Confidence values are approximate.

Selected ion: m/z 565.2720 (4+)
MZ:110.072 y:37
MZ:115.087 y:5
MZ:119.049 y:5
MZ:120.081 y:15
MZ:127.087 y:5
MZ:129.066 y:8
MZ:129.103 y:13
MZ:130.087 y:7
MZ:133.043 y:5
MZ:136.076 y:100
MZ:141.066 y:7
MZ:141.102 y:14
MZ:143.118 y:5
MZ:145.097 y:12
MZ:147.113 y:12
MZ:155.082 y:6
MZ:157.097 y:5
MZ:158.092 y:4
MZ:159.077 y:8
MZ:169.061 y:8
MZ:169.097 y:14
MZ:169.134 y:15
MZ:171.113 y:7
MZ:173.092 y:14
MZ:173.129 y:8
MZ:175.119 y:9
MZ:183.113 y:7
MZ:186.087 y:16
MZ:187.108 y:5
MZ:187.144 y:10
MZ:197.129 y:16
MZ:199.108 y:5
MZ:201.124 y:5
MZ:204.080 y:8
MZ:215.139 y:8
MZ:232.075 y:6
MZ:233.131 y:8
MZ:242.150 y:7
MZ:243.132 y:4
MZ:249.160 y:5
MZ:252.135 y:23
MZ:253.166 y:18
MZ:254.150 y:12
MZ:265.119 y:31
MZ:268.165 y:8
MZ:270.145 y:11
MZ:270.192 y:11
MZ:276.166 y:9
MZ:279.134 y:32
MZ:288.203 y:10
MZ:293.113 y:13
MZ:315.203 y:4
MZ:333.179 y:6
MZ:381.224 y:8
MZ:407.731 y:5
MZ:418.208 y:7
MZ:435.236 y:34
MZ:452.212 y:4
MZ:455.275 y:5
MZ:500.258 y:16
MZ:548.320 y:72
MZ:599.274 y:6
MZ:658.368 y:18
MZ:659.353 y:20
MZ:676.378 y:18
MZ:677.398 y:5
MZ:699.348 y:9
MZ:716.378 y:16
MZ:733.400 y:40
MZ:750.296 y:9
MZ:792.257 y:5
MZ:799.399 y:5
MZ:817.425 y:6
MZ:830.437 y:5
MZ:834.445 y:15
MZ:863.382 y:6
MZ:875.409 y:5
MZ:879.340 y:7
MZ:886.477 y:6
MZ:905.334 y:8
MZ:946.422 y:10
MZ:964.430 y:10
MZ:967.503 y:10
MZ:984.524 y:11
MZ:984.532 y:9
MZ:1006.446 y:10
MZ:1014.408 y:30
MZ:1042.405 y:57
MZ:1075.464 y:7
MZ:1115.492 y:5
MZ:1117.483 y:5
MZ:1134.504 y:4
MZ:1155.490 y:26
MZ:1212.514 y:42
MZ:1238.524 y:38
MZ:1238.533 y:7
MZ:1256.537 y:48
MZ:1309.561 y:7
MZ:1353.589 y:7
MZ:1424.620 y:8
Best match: YEDC(cam)HSLHLTPATGQIRPY (99%)
Mods: carbamidomethylation on C4
Elemental formula: C99H148N28O31S
Theoretical neutral mass: 2257.0586 Da
Error: +0.1 ppm
Intensity explained: 66%
Backbone bonds with an ion: 12 of 18
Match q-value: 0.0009
Measured neutral mass: 2257.059 Da
Specificity: one end was not made by the enzyme
Fragment matches: 136.076 (immonium Y), 548.320 (y4), 1042.405 (b8), 1256.537 (b10), 733.400 (y6), 1238.524 (b10-H2O), 110.072 (immonium H), 435.236 (y3), 279.134 (y2), 265.119 (a2), 1014.408 (a8), 1155.490 (b9), 252.135 (int(TPA-H2O)), 659.353 (y5-NH3), 676.378 (y5), 186.087 (int(GQ)), 197.129 (int(LT-H2O)), 716.378 (y6-NH3), 834.445 (y7), 173.092 (int(AT)), 169.097 (int(PA)), 141.102 (int(PA-CO)), 293.113 (b2), 145.097 (int(AT-CO)), 270.145 (int(TPA)), 984.524 (y9-H2O), 270.192 (int(IR)), 187.144 (int(LT-CO)), 1424.620 (b12), 215.139 (int(LT)), 173.129 (int(SL-CO)), 159.077 (int(TG)), 418.208 (y3-NH3), 141.066 (int(TG-H2O)), 1353.589 (b11), 171.113 (int(TP-CO)), 242.150 (int(QI)), 183.113 (int(SL-H2O)), 155.082 (int(AT-H2O)), 817.425 (y7-NH3), 133.043 (immonium C(cam)), 199.108 (int(TP)), 201.124 (int(SL)), 455.275 (int(GQIR)), 792.257 (b6), 158.092 (int(GQ-CO))

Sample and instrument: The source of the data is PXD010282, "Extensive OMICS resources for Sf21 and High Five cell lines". Organisms in this study: Spodoptera frugiperda and Trichoplusia ni. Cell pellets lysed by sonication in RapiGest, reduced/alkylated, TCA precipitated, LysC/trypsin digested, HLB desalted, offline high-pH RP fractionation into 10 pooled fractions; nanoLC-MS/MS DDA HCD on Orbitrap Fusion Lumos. The sample: strain: Sf21; material: cells; extract: tryptic peptides, high pH reversed-phase prefractionated; method: MaxQuant Andromeda peak list, HCD FTMS. The sample was digested using trypsin. Where isotope peaks gave a fragment's charge, it was converted to its singly charged m/z.